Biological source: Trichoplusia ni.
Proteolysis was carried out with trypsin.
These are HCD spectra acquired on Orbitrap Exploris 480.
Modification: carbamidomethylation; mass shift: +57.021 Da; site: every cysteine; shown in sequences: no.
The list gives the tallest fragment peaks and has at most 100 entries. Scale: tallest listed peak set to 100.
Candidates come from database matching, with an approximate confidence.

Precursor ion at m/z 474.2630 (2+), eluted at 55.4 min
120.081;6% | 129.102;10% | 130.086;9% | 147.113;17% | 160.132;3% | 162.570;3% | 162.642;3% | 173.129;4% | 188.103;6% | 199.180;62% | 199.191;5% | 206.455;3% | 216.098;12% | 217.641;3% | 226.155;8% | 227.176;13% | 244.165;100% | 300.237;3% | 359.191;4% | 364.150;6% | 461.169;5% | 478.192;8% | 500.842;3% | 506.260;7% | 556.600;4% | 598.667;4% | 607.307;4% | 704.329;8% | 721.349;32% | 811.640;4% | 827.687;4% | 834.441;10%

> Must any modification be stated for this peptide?
No reportable modification.

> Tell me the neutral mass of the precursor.
The calculation (m/z − 1.00728) × 2 returns 946.511 Da.

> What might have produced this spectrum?
1) LLNTFDPK (confidence 0.99)

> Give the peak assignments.
120.081 immonium F; 129.102 y1-H2O; 130.086 y1-NH3; 147.113 y1; 188.103 internal NT-CO; 199.180 a2; 216.098 internal NT; 226.155 y2-H2O; 227.176 b2; 244.165 y2; 359.191 y3; 364.150 internal TFD; 478.192 internal NTFD; 506.260 y4; 607.307 y5; 704.329 y6-NH3; 721.349 y6; 834.441 y7

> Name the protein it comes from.
Chromodomain-helicase-DNA-binding protein 7 (LOC113501251, A0A7E5WBN9), residues 3239 to 3246.

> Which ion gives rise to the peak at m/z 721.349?
m/z 721.349 represents y6, namely the last 6 residues (NTFDPK), charge 1+.